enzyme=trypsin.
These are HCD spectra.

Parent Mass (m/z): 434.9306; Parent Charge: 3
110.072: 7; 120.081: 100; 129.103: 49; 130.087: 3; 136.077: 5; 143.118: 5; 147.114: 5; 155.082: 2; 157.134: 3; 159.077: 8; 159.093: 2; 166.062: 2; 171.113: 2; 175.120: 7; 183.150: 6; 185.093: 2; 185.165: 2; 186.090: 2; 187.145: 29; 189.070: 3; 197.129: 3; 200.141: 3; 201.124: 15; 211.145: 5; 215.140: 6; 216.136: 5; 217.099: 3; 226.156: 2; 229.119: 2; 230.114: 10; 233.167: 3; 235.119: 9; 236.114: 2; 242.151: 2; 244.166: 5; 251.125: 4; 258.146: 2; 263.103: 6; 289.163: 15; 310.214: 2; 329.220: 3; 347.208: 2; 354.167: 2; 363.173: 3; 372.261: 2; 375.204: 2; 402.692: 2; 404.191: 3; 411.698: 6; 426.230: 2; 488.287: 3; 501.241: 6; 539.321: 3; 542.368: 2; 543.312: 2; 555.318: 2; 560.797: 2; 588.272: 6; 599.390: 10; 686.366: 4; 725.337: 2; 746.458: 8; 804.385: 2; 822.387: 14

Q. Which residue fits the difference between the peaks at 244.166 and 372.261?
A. Peak-to-peak difference 128.095; matches lysine (K), residue mass 128.095.

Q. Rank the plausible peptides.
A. TLTGALFGGLKPK (confidence 99%)

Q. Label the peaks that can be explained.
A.
| m/z | ion |
|---|---|
| 120.081 | imm F |
| 129.103 | y_1-H2O |
| 130.087 | y_1-NH3 |
| 143.118 | GL-CO internal |
| 147.114 | y_1 |
| 159.077 | TG internal |
| 171.113 | GL internal |
| 187.145 | a_2 |
| 197.129 | b_2-H2O |
| 215.140 | b_2 |
| 226.156 | y_2-H2O |
| 230.114 | TGA internal |
| 242.151 | GAL internal |
| 244.166 | y_2 |
| 372.261 | y_3 |
| 375.204 | LFGG internal |
| 539.321 | b_6-H2O |
| 542.368 | y_5 |
| 599.390 | y_6 |
| 746.458 | y_7 |
Probably mixed in: FDISKLEPLVAKPHSPDNR (5+), giving y_1 175.120, b_2 263.103, y_2 289.163, y_3 404.191, y_4 501.241, y_5 588.272, y_6 725.337, y_7 822.387